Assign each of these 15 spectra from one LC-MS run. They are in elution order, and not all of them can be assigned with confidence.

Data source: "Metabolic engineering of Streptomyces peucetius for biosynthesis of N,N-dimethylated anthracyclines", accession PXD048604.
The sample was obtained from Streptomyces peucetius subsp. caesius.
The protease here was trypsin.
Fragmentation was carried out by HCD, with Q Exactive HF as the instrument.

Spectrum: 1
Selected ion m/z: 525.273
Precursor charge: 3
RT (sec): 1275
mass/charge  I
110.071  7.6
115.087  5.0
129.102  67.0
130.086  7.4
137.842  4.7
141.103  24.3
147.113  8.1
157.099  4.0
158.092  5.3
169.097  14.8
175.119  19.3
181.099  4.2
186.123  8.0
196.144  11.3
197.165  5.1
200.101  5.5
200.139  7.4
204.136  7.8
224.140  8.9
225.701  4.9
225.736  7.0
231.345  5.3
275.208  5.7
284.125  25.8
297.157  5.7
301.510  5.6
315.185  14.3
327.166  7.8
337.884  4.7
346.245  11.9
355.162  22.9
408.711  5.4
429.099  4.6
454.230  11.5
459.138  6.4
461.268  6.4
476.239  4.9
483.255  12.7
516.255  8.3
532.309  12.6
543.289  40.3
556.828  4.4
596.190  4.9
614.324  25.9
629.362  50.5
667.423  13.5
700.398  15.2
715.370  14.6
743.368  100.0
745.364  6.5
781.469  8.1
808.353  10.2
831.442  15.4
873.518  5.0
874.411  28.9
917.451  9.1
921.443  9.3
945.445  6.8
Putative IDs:
1) RLTGN(deam)AEMAPADAKK | near certain, 98%
Monoisotopic mass: 1572.7930 Da | Precursor neutral mass: 1572.797 Da
Ion assignments:
m/z 129.10: y1-H2O
m/z 130.09: y1-NH3
m/z 141.10: internal AP-CO
m/z 147.11: y1
m/z 169.10: internal AP
m/z 186.12: b3++
m/z 200.14: internal AK
m/z 275.21: y2
m/z 284.13: internal PAD
m/z 315.19: y6++
m/z 346.25: y3
m/z 355.16: internal APAD
m/z 461.27: y4
m/z 483.26: internal PADAK
m/z 532.31: y5
m/z 543.29: b5
m/z 614.32: b6
m/z 629.36: y6
m/z 700.40: y7
m/z 715.37: a7
m/z 743.37: b7
m/z 831.44: y8
m/z 874.41: b8
m/z 917.45: a9
m/z 945.45: b9

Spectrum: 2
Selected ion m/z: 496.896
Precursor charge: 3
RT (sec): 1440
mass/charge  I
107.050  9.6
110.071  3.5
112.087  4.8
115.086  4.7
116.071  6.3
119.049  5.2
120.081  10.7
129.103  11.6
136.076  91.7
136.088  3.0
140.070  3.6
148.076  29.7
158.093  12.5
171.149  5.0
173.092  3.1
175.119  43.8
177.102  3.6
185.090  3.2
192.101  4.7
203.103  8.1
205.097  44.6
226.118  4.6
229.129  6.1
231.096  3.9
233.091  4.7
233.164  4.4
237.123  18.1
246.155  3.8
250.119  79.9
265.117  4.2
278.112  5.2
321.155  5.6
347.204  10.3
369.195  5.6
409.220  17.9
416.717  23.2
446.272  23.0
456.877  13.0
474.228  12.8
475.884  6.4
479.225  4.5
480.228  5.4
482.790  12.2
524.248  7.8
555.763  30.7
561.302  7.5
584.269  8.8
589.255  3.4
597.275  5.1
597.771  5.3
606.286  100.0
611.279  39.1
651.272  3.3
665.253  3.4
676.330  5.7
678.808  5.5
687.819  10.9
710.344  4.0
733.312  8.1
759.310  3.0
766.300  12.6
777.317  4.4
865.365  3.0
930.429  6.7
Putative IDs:
1) TEDKDTSVSDSFR at M+2 | near certain, 99%
Monoisotopic mass: 1485.6583 Da | Precursor neutral mass: 1487.666 Da (M+2 peak)
Ion assignments:
m/z 112.09: imm R-NH3
m/z 120.08: imm F
m/z 158.09: y1-NH3
m/z 175.12: y1
m/z 203.10: a2
m/z 231.10: b2
m/z 409.22: y3
m/z 474.23: b4
m/z 524.25: y4
m/z 589.26: b5
m/z 611.28: y5
m/z 710.34: y6
m/z 759.31: b7-H2O
m/z 777.32: b7

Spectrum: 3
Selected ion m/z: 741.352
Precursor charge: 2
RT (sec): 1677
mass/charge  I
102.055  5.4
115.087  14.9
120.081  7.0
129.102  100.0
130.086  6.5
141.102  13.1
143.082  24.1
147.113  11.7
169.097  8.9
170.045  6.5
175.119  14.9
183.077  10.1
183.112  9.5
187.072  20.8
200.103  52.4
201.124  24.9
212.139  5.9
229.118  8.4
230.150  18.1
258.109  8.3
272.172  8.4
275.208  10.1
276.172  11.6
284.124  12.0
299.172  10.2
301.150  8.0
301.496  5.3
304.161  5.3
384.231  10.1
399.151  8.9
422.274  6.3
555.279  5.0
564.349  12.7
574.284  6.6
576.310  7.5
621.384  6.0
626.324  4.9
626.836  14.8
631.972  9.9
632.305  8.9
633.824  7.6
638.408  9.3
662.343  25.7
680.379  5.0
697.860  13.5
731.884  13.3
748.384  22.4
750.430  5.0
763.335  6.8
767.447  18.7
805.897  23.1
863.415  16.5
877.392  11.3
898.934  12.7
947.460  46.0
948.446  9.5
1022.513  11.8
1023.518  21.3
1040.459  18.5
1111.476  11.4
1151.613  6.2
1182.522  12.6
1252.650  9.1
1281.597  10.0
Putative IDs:
1) AQVAAYNAC(cam)VEER at M+1 | near certain, 99%
Monoisotopic mass: 1479.6776 Da | Precursor neutral mass: 1480.689 Da (M+1 peak)
Ion assignments:
m/z 102.06: imm E
m/z 175.12: y1
m/z 183.08: b2-NH3
m/z 200.10: b2
m/z 299.17: b3
m/z 304.16: y2
m/z 632.31: y11-H2O++
m/z 763.34: y6
m/z 877.39: y7
m/z 1040.46: y8
m/z 1111.48: y9
m/z 1182.52: y10
m/z 1281.60: y11

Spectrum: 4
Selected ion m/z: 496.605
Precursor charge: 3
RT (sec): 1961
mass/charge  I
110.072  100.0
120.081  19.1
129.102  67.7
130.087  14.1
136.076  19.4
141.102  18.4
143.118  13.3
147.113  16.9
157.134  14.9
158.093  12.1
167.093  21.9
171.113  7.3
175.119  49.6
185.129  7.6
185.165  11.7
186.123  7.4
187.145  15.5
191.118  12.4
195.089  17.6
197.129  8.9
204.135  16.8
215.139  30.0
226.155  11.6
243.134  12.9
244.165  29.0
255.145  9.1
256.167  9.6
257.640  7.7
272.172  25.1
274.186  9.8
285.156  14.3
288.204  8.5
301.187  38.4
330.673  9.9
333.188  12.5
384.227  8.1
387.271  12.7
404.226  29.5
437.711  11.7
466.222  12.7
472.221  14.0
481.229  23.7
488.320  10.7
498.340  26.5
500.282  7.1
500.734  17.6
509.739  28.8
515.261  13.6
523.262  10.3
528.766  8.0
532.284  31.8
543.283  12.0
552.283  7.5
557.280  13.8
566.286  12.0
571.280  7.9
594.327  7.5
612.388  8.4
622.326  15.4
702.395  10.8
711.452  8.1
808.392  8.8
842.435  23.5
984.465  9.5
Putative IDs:
1) HGTLNVH(cam)DSLLPK | toss-up, 60%
2) HGTLNVHD(cam)SLLPK | long shot, 15%
Precursor neutral mass: 1486.793 Da
Ion assignments (top candidate):
m/z 110.07: imm H
m/z 129.10: y1-H2O
m/z 130.09: y1-NH3
m/z 147.11: y1
m/z 167.09: a2
m/z 195.09: b2
m/z 226.16: y2-H2O
m/z 244.17: y2
m/z 466.22: b8++
m/z 500.73: b9-H2O++
m/z 509.74: b9++
m/z 523.26: b5
m/z 557.28: b10-H2O++
m/z 566.29: b10++
m/z 622.33: b6

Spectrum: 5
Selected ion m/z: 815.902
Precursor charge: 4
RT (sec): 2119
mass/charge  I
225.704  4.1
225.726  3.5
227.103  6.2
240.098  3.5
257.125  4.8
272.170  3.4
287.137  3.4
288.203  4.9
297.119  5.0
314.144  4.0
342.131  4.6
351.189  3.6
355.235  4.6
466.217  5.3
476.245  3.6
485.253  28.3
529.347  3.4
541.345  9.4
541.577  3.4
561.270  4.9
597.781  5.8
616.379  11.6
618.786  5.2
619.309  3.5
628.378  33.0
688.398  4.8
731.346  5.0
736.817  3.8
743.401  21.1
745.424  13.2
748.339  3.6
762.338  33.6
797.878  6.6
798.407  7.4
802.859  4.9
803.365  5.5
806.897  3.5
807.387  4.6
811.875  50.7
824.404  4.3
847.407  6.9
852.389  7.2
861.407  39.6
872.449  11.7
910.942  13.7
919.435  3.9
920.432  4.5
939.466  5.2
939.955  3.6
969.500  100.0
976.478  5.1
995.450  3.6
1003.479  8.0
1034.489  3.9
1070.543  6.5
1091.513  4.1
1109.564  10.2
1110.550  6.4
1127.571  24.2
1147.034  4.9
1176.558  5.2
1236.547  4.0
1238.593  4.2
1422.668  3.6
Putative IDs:
1) H(cam)RDKETPEADTGEVVVGQQGTPEDSGPVLR | long shot, 35%
2) (cam)-HRDKETPEADTGEVVVGQQGTPEDSGPVLR | long shot, 30%
Precursor neutral mass: 3259.579 Da
Ion assignments (top candidate):
m/z 227.10: internal PE
m/z 257.13: internal QQ
m/z 287.14: internal QGT
m/z 288.20: y2
m/z 314.14: internal GQQ
m/z 342.13: internal PED
m/z 351.19: b2
m/z 355.24: internal VVVG
m/z 466.22: b3
m/z 476.25: y9-H2O++
m/z 485.25: y9++
m/z 541.35: y5
m/z 561.27: b9++
m/z 618.79: b10++
m/z 619.31: y12-H2O++
m/z 628.38: y6
m/z 743.40: y7
m/z 762.34: b13++
m/z 802.86: b14-H2O++
m/z 803.37: b14-NH3++
m/z 811.88: b14++
m/z 824.40: b6
m/z 861.41: b15++
m/z 872.45: y8
m/z 910.94: b16++
m/z 969.50: y9
m/z 1003.48: b18++
m/z 1070.54: y10
m/z 1109.56: y11-H2O
m/z 1110.55: y11-NH3
m/z 1127.57: y11
m/z 1236.55: b10
m/z 1238.59: y12-NH3

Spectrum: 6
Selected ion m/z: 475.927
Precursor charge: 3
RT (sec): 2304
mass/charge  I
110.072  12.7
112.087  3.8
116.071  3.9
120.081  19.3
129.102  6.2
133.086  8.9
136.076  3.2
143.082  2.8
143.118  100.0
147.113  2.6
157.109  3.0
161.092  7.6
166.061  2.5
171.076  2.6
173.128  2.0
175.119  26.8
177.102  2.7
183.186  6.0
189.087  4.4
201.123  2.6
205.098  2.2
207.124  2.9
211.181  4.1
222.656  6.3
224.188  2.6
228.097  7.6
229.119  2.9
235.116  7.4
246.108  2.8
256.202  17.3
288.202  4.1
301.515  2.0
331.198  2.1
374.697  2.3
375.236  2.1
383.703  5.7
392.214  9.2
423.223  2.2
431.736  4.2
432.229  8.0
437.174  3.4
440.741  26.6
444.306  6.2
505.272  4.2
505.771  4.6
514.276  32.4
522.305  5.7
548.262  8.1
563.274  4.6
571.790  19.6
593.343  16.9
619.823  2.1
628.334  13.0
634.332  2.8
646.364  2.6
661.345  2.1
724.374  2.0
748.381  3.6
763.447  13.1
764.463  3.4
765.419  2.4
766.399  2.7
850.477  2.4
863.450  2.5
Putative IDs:
1) (cam)-ILDFPHSDLRR | very likely, 90%
Monoisotopic mass: 1424.7524 Da | Precursor neutral mass: 1424.759 Da
Ion assignments:
m/z 110.07: imm H
m/z 112.09: imm R-NH3
m/z 120.08: imm F
m/z 143.12: a1
m/z 157.11: y1-H2O
m/z 175.12: y1
m/z 201.12: internal LD-CO
m/z 222.66: y3++
m/z 229.12: internal LD
m/z 256.20: a2
m/z 383.70: y6-NH3++
m/z 392.21: y6++
m/z 431.74: y7-H2O++
m/z 432.23: y7-NH3++
m/z 440.74: y7++
m/z 444.31: y3
m/z 505.27: y8-H2O++
m/z 505.77: y8-H2O++ isotope
m/z 514.28: y8++
m/z 563.27: y9-NH3++
m/z 571.79: y9++
m/z 619.82: y10-NH3++
m/z 628.33: y10++
m/z 646.36: y5
m/z 765.42: y6-H2O
m/z 766.40: y6-NH3
m/z 863.45: y7-NH3

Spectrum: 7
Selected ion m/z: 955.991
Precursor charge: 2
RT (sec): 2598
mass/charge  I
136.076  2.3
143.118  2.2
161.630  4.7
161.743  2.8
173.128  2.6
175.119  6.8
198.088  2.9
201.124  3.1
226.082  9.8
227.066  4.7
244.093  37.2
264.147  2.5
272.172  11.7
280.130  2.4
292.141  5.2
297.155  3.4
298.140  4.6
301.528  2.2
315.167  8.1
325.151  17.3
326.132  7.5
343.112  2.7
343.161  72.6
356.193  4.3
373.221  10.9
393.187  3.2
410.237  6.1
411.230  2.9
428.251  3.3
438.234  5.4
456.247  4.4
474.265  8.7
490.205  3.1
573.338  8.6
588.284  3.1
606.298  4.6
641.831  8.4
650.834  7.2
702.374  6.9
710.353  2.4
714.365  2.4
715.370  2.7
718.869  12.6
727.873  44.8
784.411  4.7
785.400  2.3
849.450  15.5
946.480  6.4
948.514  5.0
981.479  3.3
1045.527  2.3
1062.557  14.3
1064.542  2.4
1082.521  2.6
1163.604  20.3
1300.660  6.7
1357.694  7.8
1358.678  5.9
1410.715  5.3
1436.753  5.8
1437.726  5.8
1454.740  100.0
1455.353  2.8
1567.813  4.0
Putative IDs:
1) QDVIPGHTNVFEVTPTR at M+1 | very likely, 90%
Monoisotopic mass: 1908.9694 Da | Precursor neutral mass: 1909.967 Da (M+1 peak)
Ion assignments:
m/z 173.13: internal VT-CO
m/z 175.12: y1
m/z 201.12: internal VT
m/z 226.08: b2-H2O
m/z 227.07: b2-NH3
m/z 244.09: b2
m/z 292.14: internal PGH
m/z 315.17: a3
m/z 325.15: b3-H2O
m/z 326.13: b3-NH3
m/z 343.16: b3
m/z 356.19: y3-NH3
m/z 373.22: y3
m/z 393.19: internal PGHT
m/z 428.25: a4
m/z 438.23: b4-H2O
m/z 456.25: b4
m/z 474.27: y4
m/z 573.34: y5
m/z 606.30: internal PGHTNV
m/z 641.83: y11-H2O++
m/z 650.83: y11++
m/z 702.37: y6
m/z 710.35: b13-NH3++
m/z 718.87: b13++
m/z 727.87: y13++
m/z 784.41: y14++
m/z 849.45: y7
m/z 946.48: precursor-H2O++
m/z 948.51: y8
m/z 1045.53: y9-NH3
m/z 1062.56: y9
m/z 1163.60: y10
m/z 1300.66: y11
m/z 1357.69: y12
m/z 1436.75: y13-H2O
m/z 1437.73: y13-NH3
m/z 1454.74: y13
m/z 1567.81: y14

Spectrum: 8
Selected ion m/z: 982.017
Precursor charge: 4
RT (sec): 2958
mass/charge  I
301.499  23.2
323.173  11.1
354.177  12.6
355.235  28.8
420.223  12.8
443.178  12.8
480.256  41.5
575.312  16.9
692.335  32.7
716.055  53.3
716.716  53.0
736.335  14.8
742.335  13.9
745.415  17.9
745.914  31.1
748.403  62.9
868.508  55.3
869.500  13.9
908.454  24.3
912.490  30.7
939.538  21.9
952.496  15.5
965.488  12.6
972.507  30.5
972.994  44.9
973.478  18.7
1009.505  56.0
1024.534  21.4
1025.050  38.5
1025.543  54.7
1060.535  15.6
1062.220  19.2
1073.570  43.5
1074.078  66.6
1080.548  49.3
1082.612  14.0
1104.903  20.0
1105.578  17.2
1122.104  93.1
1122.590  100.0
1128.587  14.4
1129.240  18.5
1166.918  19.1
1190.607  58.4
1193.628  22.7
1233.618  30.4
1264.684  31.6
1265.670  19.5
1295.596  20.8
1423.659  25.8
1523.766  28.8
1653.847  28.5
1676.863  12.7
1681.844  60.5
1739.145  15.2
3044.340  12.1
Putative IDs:
1) ILQADAELARPSEESAPPPQPTRPAQLPATVPDFTGR at M+1 | very likely, 90%
Monoisotopic mass: 3923.0177 Da | Precursor neutral mass: 3924.039 Da (M+1 peak)
Ion assignments:
m/z 323.17: internal PPQ
m/z 355.24: b3
m/z 420.22: internal PPPQ
m/z 443.18: internal PSEE
m/z 480.26: y4
m/z 692.34: y6
m/z 716.06: y20+++
m/z 748.40: y21+++
m/z 912.49: y17++
m/z 1025.05: y19++
m/z 1025.54: y19++ isotope
m/z 1060.54: y10
m/z 1073.57: y20++
m/z 1074.08: y20++ isotope
m/z 1104.90: y31+++
m/z 1122.10: y21++
m/z 1128.59: y32+++
m/z 1166.92: y33+++
m/z 1190.61: y34+++
m/z 1265.67: b12
m/z 1523.77: b14
m/z 1653.85: a16
m/z 1681.84: b16

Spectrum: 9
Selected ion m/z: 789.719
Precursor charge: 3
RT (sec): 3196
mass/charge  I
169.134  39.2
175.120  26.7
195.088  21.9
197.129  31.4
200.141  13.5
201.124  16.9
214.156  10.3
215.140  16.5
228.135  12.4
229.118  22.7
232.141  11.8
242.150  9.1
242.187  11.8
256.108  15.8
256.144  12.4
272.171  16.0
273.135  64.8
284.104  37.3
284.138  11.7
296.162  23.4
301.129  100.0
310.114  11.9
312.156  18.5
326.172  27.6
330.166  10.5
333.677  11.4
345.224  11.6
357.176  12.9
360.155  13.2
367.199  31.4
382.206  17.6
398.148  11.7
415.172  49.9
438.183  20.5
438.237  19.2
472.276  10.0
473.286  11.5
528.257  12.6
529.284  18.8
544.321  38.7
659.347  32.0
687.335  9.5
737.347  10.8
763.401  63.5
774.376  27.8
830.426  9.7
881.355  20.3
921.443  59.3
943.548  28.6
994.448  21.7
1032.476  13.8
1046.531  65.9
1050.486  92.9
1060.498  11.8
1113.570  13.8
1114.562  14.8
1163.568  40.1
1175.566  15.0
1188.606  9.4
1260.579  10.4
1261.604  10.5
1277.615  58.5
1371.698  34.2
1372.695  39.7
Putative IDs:
1) C(cam)GALGC(cam)LEAYAGAEALLERWR at M+1 | long shot, 15%
2) NASESLNLVANM(ox)LGWADEPYR at M+1 | long shot, 15%
Precursor neutral mass: 2366.135 Da (M+1 peak)
Ion assignments (top candidate):
m/z 175.12: y1
m/z 472.28: y7++
m/z 943.55: y7

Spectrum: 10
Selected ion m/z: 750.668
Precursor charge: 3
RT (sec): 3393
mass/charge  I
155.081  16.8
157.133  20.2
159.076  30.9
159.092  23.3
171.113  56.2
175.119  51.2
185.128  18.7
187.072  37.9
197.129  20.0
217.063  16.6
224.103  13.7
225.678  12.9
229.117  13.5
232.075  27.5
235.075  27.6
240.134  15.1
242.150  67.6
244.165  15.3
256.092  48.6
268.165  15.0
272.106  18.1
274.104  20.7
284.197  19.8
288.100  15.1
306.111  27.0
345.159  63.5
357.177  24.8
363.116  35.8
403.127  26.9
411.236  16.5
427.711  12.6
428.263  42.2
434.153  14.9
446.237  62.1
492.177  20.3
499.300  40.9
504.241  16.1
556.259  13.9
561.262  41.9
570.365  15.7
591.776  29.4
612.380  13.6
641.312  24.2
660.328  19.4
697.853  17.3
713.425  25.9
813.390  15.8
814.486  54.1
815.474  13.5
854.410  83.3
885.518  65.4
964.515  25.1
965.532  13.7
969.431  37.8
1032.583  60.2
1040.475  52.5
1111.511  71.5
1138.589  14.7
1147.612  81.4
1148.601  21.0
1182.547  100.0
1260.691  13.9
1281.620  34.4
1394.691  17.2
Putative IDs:
1) DASM(ox)AMC(cam)ALVAAADGHVDAAER at M+2 | very likely, 95%
Monoisotopic mass: 2246.9718 Da | Precursor neutral mass: 2248.982 Da (M+2 peak)
Ion assignments:
m/z 157.13: internal AL-CO
m/z 159.08: a2
m/z 171.11: internal VA
m/z 175.12: y1
m/z 185.13: internal AL
m/z 187.07: b2
m/z 217.06: internal SM(ox)-H2O
m/z 232.08: internal C(cam)A
m/z 235.08: internal SM(ox)
m/z 242.15: internal VAA
m/z 256.09: b3-H2O
m/z 274.10: b3
m/z 284.20: internal ALV
m/z 288.10: internal ASM(ox)-H2O
m/z 306.11: internal ASM(ox)
m/z 345.16: internal C(cam)AL
m/z 357.18: internal VDAA
m/z 363.12: internal AMC(cam)
m/z 403.13: b4-H2O
m/z 427.71: y8++
m/z 434.15: internal AMC(cam)A
m/z 446.24: y4
m/z 492.18: b5
m/z 556.26: y11++
m/z 561.26: y5
m/z 591.78: y12++
m/z 641.31: y13++
m/z 660.33: y6
m/z 697.85: y14++
m/z 813.39: y16++
m/z 854.41: y8
m/z 969.43: y9
m/z 1040.48: y10
m/z 1111.51: y11
m/z 1182.55: y12
m/z 1281.62: y13
m/z 1394.69: y14

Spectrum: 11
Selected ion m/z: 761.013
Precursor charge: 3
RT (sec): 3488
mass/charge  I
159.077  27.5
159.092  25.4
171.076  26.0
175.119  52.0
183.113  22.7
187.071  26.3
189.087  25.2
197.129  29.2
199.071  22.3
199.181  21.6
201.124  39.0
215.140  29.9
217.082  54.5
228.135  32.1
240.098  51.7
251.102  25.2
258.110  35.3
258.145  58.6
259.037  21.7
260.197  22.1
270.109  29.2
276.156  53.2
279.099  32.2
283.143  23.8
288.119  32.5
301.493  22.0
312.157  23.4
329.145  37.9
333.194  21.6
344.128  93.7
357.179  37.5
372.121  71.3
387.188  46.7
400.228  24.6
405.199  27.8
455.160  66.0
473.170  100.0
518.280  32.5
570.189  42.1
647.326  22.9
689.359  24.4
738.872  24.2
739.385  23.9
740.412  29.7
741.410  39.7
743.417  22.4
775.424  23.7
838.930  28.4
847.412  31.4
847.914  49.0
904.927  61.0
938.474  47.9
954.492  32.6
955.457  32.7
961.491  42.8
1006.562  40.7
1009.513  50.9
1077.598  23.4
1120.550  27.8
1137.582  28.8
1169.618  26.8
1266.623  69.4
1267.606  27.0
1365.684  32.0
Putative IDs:
1) C(pyrocam)DITDAEQVEQAYKEIEEK | likely, 75%
Precursor neutral mass: 2280.017 Da
Ion assignments:
m/z 159.08: internal DA-CO
m/z 187.07: internal DA
m/z 189.09: internal TD-CO
m/z 197.13: internal IT-H2O
m/z 199.07: internal TD-H2O
m/z 215.14: internal IT
m/z 217.08: internal TD
m/z 228.14: internal QV
m/z 240.10: internal EQ-H2O
m/z 258.11: internal EQ
m/z 258.15: y2-H2O
m/z 259.04: b2
m/z 270.11: internal TDA-H2O
m/z 276.16: y2
m/z 288.12: internal TDA
m/z 329.15: internal AEQ
m/z 344.13: a3
m/z 357.18: internal EQV
m/z 372.12: b3
m/z 387.19: y3-H2O
m/z 405.20: y3
m/z 455.16: b4-H2O
m/z 473.17: b4
m/z 518.28: y4
m/z 570.19: b5-H2O
m/z 647.33: y5
m/z 738.87: y12-NH3++
m/z 775.42: y6
m/z 847.41: y14++
m/z 847.91: y14++ isotope
m/z 904.93: y15++
m/z 938.47: y7
m/z 955.46: y16++
m/z 1009.51: y8
m/z 1120.55: y9-NH3
m/z 1137.58: y9
m/z 1266.62: y10
m/z 1365.68: y11

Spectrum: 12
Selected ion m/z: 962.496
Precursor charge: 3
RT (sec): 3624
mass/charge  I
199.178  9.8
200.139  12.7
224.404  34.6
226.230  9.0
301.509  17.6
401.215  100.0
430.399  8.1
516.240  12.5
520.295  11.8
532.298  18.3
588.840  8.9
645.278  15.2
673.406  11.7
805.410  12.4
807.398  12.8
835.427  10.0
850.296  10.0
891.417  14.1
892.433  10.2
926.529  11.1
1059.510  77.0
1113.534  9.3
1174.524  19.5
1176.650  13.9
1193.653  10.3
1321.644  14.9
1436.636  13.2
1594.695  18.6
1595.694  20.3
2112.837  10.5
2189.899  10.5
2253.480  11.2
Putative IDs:
1) IAKGEQVVTHLLSADFDPAFVEDPER at M+2 | very likely, 90%
Monoisotopic mass: 2882.4450 Da | Precursor neutral mass: 2884.466 Da (M+2 peak)
Ion assignments:
m/z 200.14: internal AK
m/z 401.22: y3
m/z 516.24: y4
m/z 532.30: b10++
m/z 588.84: b11++
m/z 645.28: y5
m/z 891.42: y7
m/z 926.53: b9
m/z 1059.51: y9
m/z 1174.52: y10
m/z 1436.64: y12
m/z 1594.70: y14
m/z 1595.69: y14 isotope

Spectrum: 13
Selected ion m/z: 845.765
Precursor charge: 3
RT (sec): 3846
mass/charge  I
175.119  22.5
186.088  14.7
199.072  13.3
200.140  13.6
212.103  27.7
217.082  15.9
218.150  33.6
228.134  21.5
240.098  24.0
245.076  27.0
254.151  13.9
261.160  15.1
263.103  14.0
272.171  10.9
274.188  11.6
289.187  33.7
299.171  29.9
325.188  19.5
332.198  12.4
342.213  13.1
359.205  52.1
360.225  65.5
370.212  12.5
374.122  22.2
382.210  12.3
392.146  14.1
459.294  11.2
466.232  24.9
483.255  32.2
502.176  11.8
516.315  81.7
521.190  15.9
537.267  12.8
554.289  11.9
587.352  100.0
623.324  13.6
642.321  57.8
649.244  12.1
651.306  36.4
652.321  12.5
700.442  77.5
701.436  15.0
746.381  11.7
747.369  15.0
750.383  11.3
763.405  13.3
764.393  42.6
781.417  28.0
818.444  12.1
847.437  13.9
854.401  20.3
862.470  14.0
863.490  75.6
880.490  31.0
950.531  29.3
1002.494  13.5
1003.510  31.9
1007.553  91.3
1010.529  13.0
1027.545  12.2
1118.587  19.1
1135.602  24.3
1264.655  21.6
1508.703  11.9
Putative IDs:
1) TGPNIANLVFN(deam)EEQGSYLAGVAAAK | very likely, 90%
Monoisotopic mass: 2534.2653 Da | Precursor neutral mass: 2534.273 Da
Ion assignments:
m/z 186.09: internal AN
m/z 200.14: y2-H2O
m/z 212.10: internal PN
m/z 217.08: internal N(deam)E-CO
m/z 218.15: y2
m/z 228.13: a3
m/z 245.08: internal N(deam)E
m/z 263.10: internal FN(deam)
m/z 289.19: y3
m/z 299.17: internal NIA
m/z 325.19: internal PNI
m/z 342.21: y8-NH3++
m/z 360.23: y4
m/z 374.12: internal N(deam)EE
m/z 382.21: internal GPNI
m/z 392.15: internal FN(deam)E
m/z 459.29: y5
m/z 466.23: b5-NH3
m/z 483.26: b5
m/z 502.18: internal N(deam)EEQ
m/z 516.32: y6
m/z 521.19: internal FN(deam)EE
m/z 537.27: b6-NH3
m/z 554.29: b6
m/z 587.35: y7
m/z 651.31: b7-NH3
m/z 700.44: y8
m/z 763.41: b8-H2O
m/z 764.39: b8-NH3
m/z 781.42: b8
m/z 862.47: b9-H2O
m/z 863.49: y9
m/z 880.49: b9
m/z 950.53: y10
m/z 1007.55: y11
m/z 1010.53: b10-NH3
m/z 1027.55: b10
m/z 1118.59: y12-NH3
m/z 1135.60: y12
m/z 1264.66: y13
m/z 1508.70: y15

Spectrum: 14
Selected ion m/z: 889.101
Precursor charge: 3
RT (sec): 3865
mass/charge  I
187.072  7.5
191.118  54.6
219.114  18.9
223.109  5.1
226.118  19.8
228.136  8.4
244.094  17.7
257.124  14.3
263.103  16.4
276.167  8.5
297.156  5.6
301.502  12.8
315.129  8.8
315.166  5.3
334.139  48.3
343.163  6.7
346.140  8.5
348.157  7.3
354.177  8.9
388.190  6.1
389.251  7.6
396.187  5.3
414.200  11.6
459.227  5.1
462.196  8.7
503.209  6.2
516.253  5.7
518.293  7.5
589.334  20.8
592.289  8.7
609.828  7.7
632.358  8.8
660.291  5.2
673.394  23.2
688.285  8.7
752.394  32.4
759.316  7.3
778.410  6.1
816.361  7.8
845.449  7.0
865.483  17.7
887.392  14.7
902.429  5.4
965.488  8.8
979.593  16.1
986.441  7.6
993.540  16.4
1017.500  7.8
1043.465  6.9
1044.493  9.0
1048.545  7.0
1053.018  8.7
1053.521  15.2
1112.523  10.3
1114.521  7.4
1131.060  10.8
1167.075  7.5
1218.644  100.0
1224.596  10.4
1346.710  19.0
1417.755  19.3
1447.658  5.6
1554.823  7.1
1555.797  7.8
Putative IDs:
1) AFDAGVANFW(diox)HAQPQQLYAELTR | very likely, 85%
Monoisotopic mass: 2664.2721 Da | Precursor neutral mass: 2664.281 Da
Ion assignments:
m/z 187.07: internal DA
m/z 191.12: a2
m/z 219.11: b2
m/z 226.12: internal QP
m/z 228.14: internal AGV
m/z 244.09: internal DAG
m/z 257.12: internal QQ
m/z 263.10: internal FD
m/z 276.17: y2
m/z 297.16: internal AQP
m/z 334.14: b3
m/z 343.16: internal DAGV
m/z 354.18: internal QPQ
m/z 389.25: y3
m/z 462.20: b5
m/z 518.29: y4
m/z 589.33: y5
m/z 609.83: y10++
m/z 660.29: b12++
m/z 752.39: y6
m/z 865.48: y7
m/z 993.54: y8
m/z 1017.50: y16++
m/z 1044.49: y17-NH3++
m/z 1053.02: y17++
m/z 1053.52: y17++ isotope
m/z 1131.06: y19++
m/z 1218.64: y10
m/z 1346.71: y11
m/z 1417.76: y12
m/z 1447.66: b13
m/z 1554.82: y13

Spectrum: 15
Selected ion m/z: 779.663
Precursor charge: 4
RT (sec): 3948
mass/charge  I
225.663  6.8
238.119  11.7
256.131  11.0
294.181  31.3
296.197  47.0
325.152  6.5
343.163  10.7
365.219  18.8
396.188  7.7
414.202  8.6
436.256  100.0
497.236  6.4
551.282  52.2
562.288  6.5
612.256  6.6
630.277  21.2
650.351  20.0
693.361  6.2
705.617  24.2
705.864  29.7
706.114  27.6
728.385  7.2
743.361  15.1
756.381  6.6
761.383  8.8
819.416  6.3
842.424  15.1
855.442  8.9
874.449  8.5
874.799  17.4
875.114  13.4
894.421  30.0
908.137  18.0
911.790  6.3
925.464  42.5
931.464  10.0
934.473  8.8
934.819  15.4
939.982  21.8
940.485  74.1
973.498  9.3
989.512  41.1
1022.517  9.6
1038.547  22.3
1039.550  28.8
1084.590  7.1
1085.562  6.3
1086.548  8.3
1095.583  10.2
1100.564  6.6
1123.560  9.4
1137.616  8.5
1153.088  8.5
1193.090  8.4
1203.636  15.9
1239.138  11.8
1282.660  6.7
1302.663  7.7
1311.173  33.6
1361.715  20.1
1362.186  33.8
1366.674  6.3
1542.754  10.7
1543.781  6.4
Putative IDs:
1) VPVPTGSATDLVVEVSREVTK(cm)DEVNAAFK | long shot, 30%
Precursor neutral mass: 3114.623 Da
Ion assignments:
m/z 238.12: internal PTG-H2O
m/z 256.13: internal PTG
m/z 294.18: y2
m/z 296.20: b3
m/z 325.15: internal EVN-H2O
m/z 343.16: internal EVN
m/z 365.22: y3
m/z 436.26: y4
m/z 551.28: y14+++
m/z 693.36: y18+++
m/z 705.86: y26++++
m/z 706.11: y26++++ isotope
m/z 761.38: y7-NH3
m/z 925.46: b10
m/z 931.46: y16-H2O++
m/z 1038.55: b11
m/z 1039.55: y18++
m/z 1137.62: b12
m/z 1302.66: y24-H2O++
m/z 1362.19: y25++